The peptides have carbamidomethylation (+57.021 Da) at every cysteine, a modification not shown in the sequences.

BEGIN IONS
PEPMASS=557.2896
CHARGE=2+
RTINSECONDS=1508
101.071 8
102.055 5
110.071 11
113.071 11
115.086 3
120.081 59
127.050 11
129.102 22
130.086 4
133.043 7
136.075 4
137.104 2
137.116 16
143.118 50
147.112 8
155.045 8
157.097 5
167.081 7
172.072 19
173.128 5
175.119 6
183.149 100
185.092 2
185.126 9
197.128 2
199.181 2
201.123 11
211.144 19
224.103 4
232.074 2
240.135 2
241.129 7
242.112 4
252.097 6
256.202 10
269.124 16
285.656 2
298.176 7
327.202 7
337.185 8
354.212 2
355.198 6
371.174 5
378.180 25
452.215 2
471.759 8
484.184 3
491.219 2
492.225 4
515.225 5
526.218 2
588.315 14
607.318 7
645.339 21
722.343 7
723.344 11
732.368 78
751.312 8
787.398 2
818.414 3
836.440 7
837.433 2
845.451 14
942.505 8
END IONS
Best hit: GNPISGPICAK
Probability correct: 0.99
PTMs: only the fixed ones; Elemental formula: C47H80N14O15S; Precursor error: -0.2 ppm; Cleavages seen: 7 of 10; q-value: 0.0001; Protein: Jerky protein homolog-like (JRKL, Q9Y4A0); Location: 94-104; Neutral mass: 1112.565 Da; Residues the ladder does not order: G1-N2, P7-I8, C9-A10
Peak assignments: 732.37 = y7; 378.18 = y3; 129.10 = y1-H2O; 645.34 = y6; 172.07 = b2; 269.12 = b3; 588.32 = y5; 845.45 = y8; 201.12 = y2-NH3; 147.11 = y1; 942.51 = y9; 471.76 = y9++; 155.05 = b2-NH3; 298.18 = internal PIS; 241.13 = a3; 133.04 = imm C(cam); 355.20 = internal PISG; 252.10 = b3-NH3; 371.17 = internal PIC; 130.09 = y1-NH3; 242.11 = internal SGP; 224.10 = internal SGP-H2O; 452.22 = b5-NH3

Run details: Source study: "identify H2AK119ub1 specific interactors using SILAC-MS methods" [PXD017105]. Sample: Homo sapiens. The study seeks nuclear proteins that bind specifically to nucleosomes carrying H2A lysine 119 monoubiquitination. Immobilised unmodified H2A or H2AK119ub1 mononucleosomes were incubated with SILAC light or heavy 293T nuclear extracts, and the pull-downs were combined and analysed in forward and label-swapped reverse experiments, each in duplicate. The sample: strain: HEK293T; material: nuclear extract pull-down; extract: mononucleosome pull-down, in-gel digest; bait: H2AK119ub1 mononucleosome and unmodified H2A mononucleosome mixed. Protein digestion was performed with trypsin. The instrument in this experiment was Q Exactive; ions were fragmented by HCD.